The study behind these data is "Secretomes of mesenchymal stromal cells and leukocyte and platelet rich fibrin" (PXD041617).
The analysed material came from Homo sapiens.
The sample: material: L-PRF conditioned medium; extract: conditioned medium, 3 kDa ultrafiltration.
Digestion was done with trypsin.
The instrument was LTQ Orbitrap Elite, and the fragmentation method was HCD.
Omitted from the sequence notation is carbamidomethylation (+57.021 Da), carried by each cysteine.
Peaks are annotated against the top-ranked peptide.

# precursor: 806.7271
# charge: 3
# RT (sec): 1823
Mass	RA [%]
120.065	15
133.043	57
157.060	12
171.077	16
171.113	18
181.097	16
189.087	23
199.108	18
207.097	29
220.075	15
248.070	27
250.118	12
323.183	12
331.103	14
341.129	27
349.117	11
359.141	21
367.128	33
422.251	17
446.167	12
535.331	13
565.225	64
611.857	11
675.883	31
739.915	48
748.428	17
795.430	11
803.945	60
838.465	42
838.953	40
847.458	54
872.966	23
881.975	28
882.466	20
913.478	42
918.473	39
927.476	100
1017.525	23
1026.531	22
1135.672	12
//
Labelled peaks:
  120.065 y1 +T
  207.097 y2 +S
  367.128 y3 +C
  565.225 y5 +PT
  323.183 b3 +KGH
  422.251 b4 +V
  535.331 b5 +L
  1135.672 b10
  611.857 b11++ +S
  675.883 b12++ +Q
  739.915 b13++ +Q
  803.945 b14++ +Q
  847.458 b15++ +S
  927.476 b16++ +C
  1026.531 b18++ +PT
  189.087 y2-H2O
  349.117 y3-H2O
  795.430 b14-NH3++
  838.953 b15-NH3++
  918.473 b16-H2O++
  1017.525 b18-H2O++
  171.113 PT-CO internal
  181.097 PT-H2O internal
  199.108 PT internal
  220.075 SC-CO internal
  248.070 SC internal
  341.129 CPT-H2O internal
  359.141 CPT internal
  446.167 SCPT internal
  133.043 immonium C(cam)
First choice: KGHVLFRPTVSQQQSCPTCST
Confidence in the match: very strong, 99%
Monoisotopic mass: 2417.1580 Da
Error: +0.6 ppm
Matched intensity: 79%
Backbone bonds with an ion: 13 of 20
Observed mass: 2417.159 Da
Order not shown by the fragments: K1-H3, F6-V10, P17-T18